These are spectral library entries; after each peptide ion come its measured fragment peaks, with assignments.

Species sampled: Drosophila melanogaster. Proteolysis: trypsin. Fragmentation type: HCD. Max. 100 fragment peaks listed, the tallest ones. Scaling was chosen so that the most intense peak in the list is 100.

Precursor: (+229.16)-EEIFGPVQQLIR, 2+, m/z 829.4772
- 488.257 = 100 <b2>
- 805.432 = 84 <b5>
- 1500.824 = 64
- 1499.826 = 60
- 175.119 = 56 <y1>
- 1057.617 = 48 <y9>
- 1503.833 = 46
- 601.341 = 43 <b3>
- 1170.702 = 43 <y10>
- 910.549 = 42 <y8>
- 230.170 = 42 <whole tag>
- 359.213 = 40 <b1>
- 1299.744 = 37 <y11>
- 748.410 = 37 <b4>
- 1001.553 = 37 <b7>
- 1502.835 = 33
- 460.261 = 27 <a2>
- 331.218 = 21 <a1>
- 973.560 = 20 <a7>
- 169.134 = 19 <int PV-28>
- 573.348 = 18 <a3>
- 853.528 = 18 <y7>
- 1129.614 = 17 <b8>
- 1428.787 = 16
- 257.125 = 14 <int QQ>
- 1482.794 = 14
- 271.177 = 13 <y2-17>
- 325.188 = 11 <int PVQ>
- 1257.666 = 10 <b9>
- 382.210 = 9 <int GPVQ>
- 1485.813 = 9
- 173.150 = 8
- 158.093 = 7 <y1-17>
- 657.405 = 7 <y5>
- 401.288 = 7 <y3>
- 155.082 = 7 <int GP>
- 893.523 = 6 <y8-17>
- 240.098 = 6
- 373.224 = 6
- 120.081 = 6 <imm. F>
- 820.474 = 6 <precursor-18^2+>
- 1281.732 = 6 <y11-18>
- 720.415 = 6 <a4>
- 510.267 = 6
- 902.483 = 6 <b6>
- 1018.581 = 5
- 374.709 = 5
- 529.347 = 5 <y4>
- 1410.779 = 5
- 501.281 = 5
- 226.155 = 5
- 239.114 = 5
- 176.160 = 5
- 197.129 = 5 <int PV>
- 453.247 = 5 <int PVQQ>
- 353.183 = 5
- 566.332 = 5 <int PVQQL>
- 370.209 = 5 <int QQL>
- 146.093 = 5
- 188.160 = 5
- 227.861 = 5
- 401.219 = 4 <int FGPV>
- 451.746 = 4
- 156.113 = 4
- 254.151 = 4 <int GPV>
- 657.337 = 4
- 214.156 = 4 <int QL-28>
- 1370.749 = 4 <b10>
- 288.204 = 4 <y2>
- 836.499 = 4 <y7-17>
- 399.236 = 4
- 227.176 = 4 <int LI>
- 403.220 = 4
- 787.424 = 4 <b5-18>
- 770.420 = 4
- 384.261 = 3 <y3-17>
- 116.071 = 3
- 487.282 = 3
- 199.181 = 3 <int LI-28>
- 242.150 = 3 <int QL>
- 157.109 = 3 <y1-18>
- 756.475 = 3 <y6>
- 215.139 = 3 <int EI-28>
- 529.278 = 3
- 1229.679 = 3 <a9>
- 495.294 = 3
- 259.093 = 3
- 342.215 = 3
- 1180.693 = 3
- 623.350 = 3
- 115.087 = 3
- 736.439 = 2
- 248.181 = 2
- 487.254 = 2
- 483.293 = 2 <int QQLI>
- 354.213 = 2
- 1040.594 = 2 <y9-17>
- 243.135 = 2 <int EI>
- 726.429 = 2
- 704.420 = 2
Est. probability: 99%

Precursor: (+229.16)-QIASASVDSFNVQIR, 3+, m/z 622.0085
- 120.081 = 100 <imm. F>
- 792.448 = 69
- 531.336 = 56
- 230.170 = 44 <whole tag>
- 678.405 = 44
- 136.076 = 39
- 175.119 = 34 <y1>
- 226.119 = 26
- 430.288 = 24
- 609.310 = 23
- 764.452 = 21
- 376.276 = 21
- 147.113 = 21
- 513.326 = 19
- 237.124 = 18
- 722.395 = 18
- 483.222 = 16
- 354.179 = 16
- 974.499 = 16
- 471.315 = 15 <b2>
- 331.219 = 14
- 110.072 = 14
- 650.410 = 14
- 246.157 = 13
- 248.161 = 13
- 869.465 = 13
- 159.092 = 12
- 115.087 = 11
- 201.124 = 11
- 369.141 = 11
- 629.381 = 10 <b4>
- 502.351 = 10
- 248.182 = 10
- 542.352 = 10 <b3>
- 258.109 = 10
- 487.310 = 9
- 358.230 = 9 <b1>
- 902.497 = 9
- 158.093 = 9 <y1-17>
- 505.320 = 9
- 751.458 = 9
- 227.858 = 9
- 507.776 = 9
- 389.149 = 9
- 262.119 = 9
- 1089.626 = 8
- 380.146 = 8
- 240.099 = 8
- 538.264 = 8
- 198.124 = 8
- 660.394 = 8
- 700.421 = 7 <b5>
- 570.383 = 7
- 614.261 = 7
- 604.390 = 7
- 361.245 = 7
- 315.260 = 7
- 978.506 = 7 <y8>
- 1087.615 = 6
- 787.453 = 6 <b6>
- 343.255 = 6
- 611.373 = 6 <b4-18>
- 116.071 = 6
- 112.087 = 6 <imm. R-17>
- 757.467 = 6
- 749.385 = 5
- 173.129 = 5
- 141.103 = 5
- 456.340 = 5
- 769.444 = 5 <b6-18>
- 492.286 = 5
- 1086.616 = 5
- 265.119 = 5
- 402.293 = 5
- 187.109 = 5
- 361.212 = 5
- 776.441 = 5 <y6>
- 503.342 = 5
- 197.129 = 4
- 877.444 = 4
- 891.520 = 4
- 258.146 = 4 <int ASV>
- 229.119 = 4
- 747.426 = 4
- 737.397 = 4
- 279.099 = 4
- 176.160 = 4
- 544.330 = 4
- 599.836 = 4
- 159.113 = 4
- 860.422 = 4
- 634.378 = 4
- 230.151 = 4
- 727.346 = 4
- 186.124 = 4
- 173.150 = 4
- 515.303 = 3
- 207.114 = 3
- 863.472 = 3 <y7>
- 841.465 = 3
Est. probability: 99%

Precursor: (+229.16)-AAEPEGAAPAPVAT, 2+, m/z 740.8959
- 602.336 = 100
- 169.134 = 50
- 501.288 = 42 <b3>
- 926.480 = 38 <b8>
- 855.442 = 38 <b7>
- 197.129 = 35
- 784.405 = 31 <b6>
- 800.437 = 30
- 266.081 = 27
- 169.097 = 26
- 133.043 = 25
- 268.166 = 20 <int APV>
- 827.447 = 17 <a7>
- 141.102 = 17
- 772.442 = 15
- 248.070 = 15
- 230.170 = 13 <whole tag>
- 782.427 = 13
- 487.309 = 12
- 387.224 = 12 <y4>
- 392.706 = 12
- 372.245 = 10 <b2>
- 699.389 = 10 <a5>
- 756.408 = 9 <a6>
- 256.129 = 9
- 473.293 = 9 <a3>
- 727.384 = 9 <b5>
- 374.224 = 9
- 898.485 = 9 <a8>
- 1094.570 = 8 <b10>
- 178.065 = 8
- 301.208 = 8 <b1>
- 459.314 = 7
- 238.119 = 6
- 249.054 = 6
- 266.150 = 6 <int PAP>
- 426.111 = 6
- 244.166 = 6
- 428.225 = 6
- 1066.576 = 5 <a10>
- 321.069 = 5
- 365.218 = 5 <int PAPV>
- 317.092 = 5
- 681.234 = 5
- 173.092 = 5 <y2-18>
- 139.050 = 4
- 940.534 = 4
- 408.100 = 4
- 416.160 = 4
- 204.033 = 4
- 908.471 = 4 <b8-18>
- 110.071 = 4
- 436.257 = 4 <int PAPVA>
- 171.113 = 3
- 191.103 = 3 <y2>
- 355.190 = 3
- 213.033 = 3
- 968.529 = 3
- 181.097 = 3
- 364.195 = 3
- 369.214 = 3 <y4-18>
- 837.431 = 3 <b7-18>
- 284.124 = 3 <int PEG>
- 1023.534 = 3 <b9>
- 530.352 = 3
- 426.246 = 3
- 199.108 = 3
- 240.134 = 3 <int AAP>
- 377.719 = 3
- 157.061 = 3
- 317.203 = 3
- 120.066 = 2 <y1>
- 307.140 = 2
- 598.341 = 2 <b4>
- 220.075 = 2
- 337.224 = 2
- 933.435 = 2
- 290.668 = 2
- 370.155 = 2
- 804.395 = 2
- 383.700 = 2
- 1063.482 = 2
- 227.103 = 2
- 388.165 = 2
- 355.161 = 2 <int PEGA>
- 1037.548 = 2
- 391.717 = 2
- 147.113 = 2
- 408.261 = 2
- 655.399 = 2
- 255.145 = 2
- 273.213 = 2 <a1>
- 273.156 = 2
- 344.250 = 2 <a2>
- 226.156 = 2
- 116.017 = 2
- 504.335 = 2
- 1062.482 = 2
- 187.108 = 2
- 116.071 = 2
Est. probability: 99%